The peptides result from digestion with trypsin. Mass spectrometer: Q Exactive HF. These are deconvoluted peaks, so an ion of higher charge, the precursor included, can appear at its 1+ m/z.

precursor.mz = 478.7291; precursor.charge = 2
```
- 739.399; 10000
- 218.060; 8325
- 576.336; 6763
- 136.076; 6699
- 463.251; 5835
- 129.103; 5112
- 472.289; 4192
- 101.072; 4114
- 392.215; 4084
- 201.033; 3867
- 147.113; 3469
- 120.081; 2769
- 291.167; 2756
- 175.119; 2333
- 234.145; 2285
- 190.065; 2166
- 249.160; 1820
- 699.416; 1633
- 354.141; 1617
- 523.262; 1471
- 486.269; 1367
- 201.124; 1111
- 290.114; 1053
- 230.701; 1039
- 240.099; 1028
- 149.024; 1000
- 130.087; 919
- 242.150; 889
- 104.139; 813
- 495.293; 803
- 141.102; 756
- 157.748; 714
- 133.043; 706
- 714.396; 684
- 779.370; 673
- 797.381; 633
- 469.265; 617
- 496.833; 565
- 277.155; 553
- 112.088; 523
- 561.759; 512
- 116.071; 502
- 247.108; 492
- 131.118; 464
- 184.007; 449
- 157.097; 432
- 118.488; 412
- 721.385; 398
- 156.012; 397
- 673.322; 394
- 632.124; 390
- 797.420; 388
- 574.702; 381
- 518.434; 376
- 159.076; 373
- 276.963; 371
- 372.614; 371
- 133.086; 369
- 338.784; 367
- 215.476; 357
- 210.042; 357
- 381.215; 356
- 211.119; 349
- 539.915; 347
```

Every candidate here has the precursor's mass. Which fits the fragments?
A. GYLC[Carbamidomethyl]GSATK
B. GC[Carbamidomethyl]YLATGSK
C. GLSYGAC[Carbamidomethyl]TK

The answer is B.

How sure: confident
Peak annotations: {"y1-H2O": 129.10, "y1-NH3": 130.09, "imm C(cam)": 133.04, "imm Y": 136.08, "y1": 147.11, "internal TG": 159.08, "a2": 190.07, "b2": 218.06, "y2": 234.15, "internal YL-CO": 249.16, "internal YL": 277.16, "y3": 291.17, "y4": 392.22, "y5": 463.25, "y6": 576.34, "y7-H2O": 721.39, "y7": 739.40}